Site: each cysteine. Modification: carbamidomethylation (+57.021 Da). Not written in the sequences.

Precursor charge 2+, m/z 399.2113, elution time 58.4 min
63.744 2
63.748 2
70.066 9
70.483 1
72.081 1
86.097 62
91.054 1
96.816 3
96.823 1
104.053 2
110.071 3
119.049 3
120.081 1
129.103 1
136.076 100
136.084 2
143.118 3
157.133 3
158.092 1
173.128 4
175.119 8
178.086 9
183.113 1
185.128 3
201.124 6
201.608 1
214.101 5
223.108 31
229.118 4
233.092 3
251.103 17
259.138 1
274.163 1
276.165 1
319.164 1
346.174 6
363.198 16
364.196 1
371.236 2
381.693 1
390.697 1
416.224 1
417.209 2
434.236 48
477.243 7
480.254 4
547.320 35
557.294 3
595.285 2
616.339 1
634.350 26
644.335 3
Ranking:
1. YSIASTR - 0.99
Elemental formula: C34H56N10O12
Theoretical neutral mass: 796.4079 Da
Error: +0.2 ppm
Matched intensity: 83%
Measured neutral mass: 796.408 Da
Residues whose order the peaks leave open: none
Peak identities: 86.10 -> imm(L/I), 136.08 -> imm(Y), 157.13 -> int(IA-CO), 158.09 -> y1-NH3+, 173.13 -> int(SI-CO), 175.12 -> y1+, 183.11 -> int(SI-H2O), 185.13 -> int(IA), 201.12 -> int(SI), 223.11 -> a2+, 233.09 -> b2-H2O+, 251.10 -> b2+, 259.14 -> y2-NH3+, 274.16 -> y5++, 276.17 -> y2+, 346.17 -> b3-H2O+, 363.20 -> y3+, 390.70 -> precursor-NH3++, 416.22 -> y4-H2O+, 417.21 -> b4-H2O+, 434.24 -> y4+, 547.32 -> y5+, 616.34 -> y6-H2O+, 634.35 -> y6+

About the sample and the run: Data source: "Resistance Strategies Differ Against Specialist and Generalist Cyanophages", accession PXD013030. Sample conditions: organism: Synechococcus; treatment: uninfected. Proteins were proteolysed with trypsin. How were the spectra acquired? On Q Exactive, using HCD.